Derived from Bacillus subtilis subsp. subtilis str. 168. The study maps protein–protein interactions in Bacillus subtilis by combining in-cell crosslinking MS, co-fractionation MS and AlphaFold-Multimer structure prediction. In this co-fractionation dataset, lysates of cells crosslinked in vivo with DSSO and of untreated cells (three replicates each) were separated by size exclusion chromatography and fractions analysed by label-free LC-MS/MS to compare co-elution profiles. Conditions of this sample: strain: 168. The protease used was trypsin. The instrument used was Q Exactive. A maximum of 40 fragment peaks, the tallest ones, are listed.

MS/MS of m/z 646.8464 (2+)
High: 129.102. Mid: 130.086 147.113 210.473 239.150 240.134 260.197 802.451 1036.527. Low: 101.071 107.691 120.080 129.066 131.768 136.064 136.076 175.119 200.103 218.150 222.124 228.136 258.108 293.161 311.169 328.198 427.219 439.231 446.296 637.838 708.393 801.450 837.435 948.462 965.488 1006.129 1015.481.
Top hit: QKAQEFDSVIK
Match confidence: 99%
Other possibilities: none
Calculated mass: 1291.6772 Da
Backbone bonds with an ion: 7 of 10
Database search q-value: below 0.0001
From protein: Aspartate ammonia-lyase (ansB, P26899)
Position in protein: 176-186
Species: Bacillus subtilis
Precursor neutral mass: 1291.678 Da
Fragment assignments: 147.113 y1 | 260.197 y2 | 446.296 y4 | 708.393 y6 | 837.435 y7 | 965.488 y8 | 1036.527 y9 | 328.198 b3 | 129.102 y1-H2O | 130.086 y1-NH3 | 948.462 y8-NH3 | 239.150 b2-H2O | 240.134 b2-NH3 | 311.169 b3-NH3 | 439.231 b4-NH3 | 1015.481 b9-H2O | 101.071 a1 | 637.838 precursor-H2O++ | 200.103 AQ internal | 258.108 QE internal | 120.080 immonium F